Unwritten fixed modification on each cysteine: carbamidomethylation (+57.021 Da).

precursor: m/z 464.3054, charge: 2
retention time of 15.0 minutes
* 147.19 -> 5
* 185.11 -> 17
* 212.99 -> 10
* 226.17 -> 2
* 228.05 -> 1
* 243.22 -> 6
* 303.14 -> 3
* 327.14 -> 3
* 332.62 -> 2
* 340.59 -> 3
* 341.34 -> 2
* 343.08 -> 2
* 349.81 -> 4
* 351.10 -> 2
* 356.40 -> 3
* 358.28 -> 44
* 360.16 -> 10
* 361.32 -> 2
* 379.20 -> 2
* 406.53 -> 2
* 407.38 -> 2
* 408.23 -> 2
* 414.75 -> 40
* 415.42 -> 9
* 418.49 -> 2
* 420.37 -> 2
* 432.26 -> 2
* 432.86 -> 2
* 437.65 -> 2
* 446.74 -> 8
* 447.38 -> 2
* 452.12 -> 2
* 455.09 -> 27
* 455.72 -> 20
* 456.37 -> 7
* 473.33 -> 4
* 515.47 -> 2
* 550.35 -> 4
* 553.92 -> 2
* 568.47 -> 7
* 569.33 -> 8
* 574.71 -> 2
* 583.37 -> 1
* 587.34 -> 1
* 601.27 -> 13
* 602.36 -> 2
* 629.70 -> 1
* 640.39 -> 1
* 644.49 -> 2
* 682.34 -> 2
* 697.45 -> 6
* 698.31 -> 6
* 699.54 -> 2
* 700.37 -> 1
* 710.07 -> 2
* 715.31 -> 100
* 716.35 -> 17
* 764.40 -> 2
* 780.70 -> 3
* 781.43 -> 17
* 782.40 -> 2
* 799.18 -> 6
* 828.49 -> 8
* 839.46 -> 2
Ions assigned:
147.19 → y1 +K
303.14 → y3 +GV
360.16 → y4 +G
473.33 → y5 +L
601.27 → y6 +K
715.31 → y7 +N
358.28 → y7²⁺
828.49 → y8 +L
414.75 → y8²⁺
212.99 → b2 +VL
327.14 → b3 +N
568.47 → b5 +KL
682.34 → b7 +GG
781.43 → b8 +V
698.31 → y7-NH3
550.35 → b5-H2O
764.40 → b8-NH3
185.11 → a2
361.32 → y4 13C
602.36 → y6 13C
716.35 → y7 13C
782.40 → b8 13C
Best candidate: VLNKLGGVK
Estimated confidence: firm
PTMs: none
Formula: C42H78N12O11
Theoretical neutral mass: 926.5913 Da
Explained intensity: 66%
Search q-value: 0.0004
From protein: Copper transport protein ATOX1 (ATOX1, O00244)
Position in protein: 22-30
Protein's organism: Homo sapiens
Precursor neutral mass: 926.596 Da
Stretches of unproven order: none

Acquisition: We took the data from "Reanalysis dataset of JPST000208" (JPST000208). The specimen is from Homo sapiens. SILAC-labelled cell lysates (SW480 light, SW620 heavy) mixed, digested, separated by strong cation exchange fractionation followed by reversed-phase nanoLC-MS/MS with CID on an LTQ Orbitrap Velos. Conditions of this sample: material: cultured cells; health: colorectal cancer; mixed cell lines: SW480 (non-metastatic) and SW620 (metastatic). Proteolytic enzyme: trypsin. Which instrument? LTQ Orbitrap Velos. Low-resolution MS/MS; allow 0.5 m/z on fragment masses.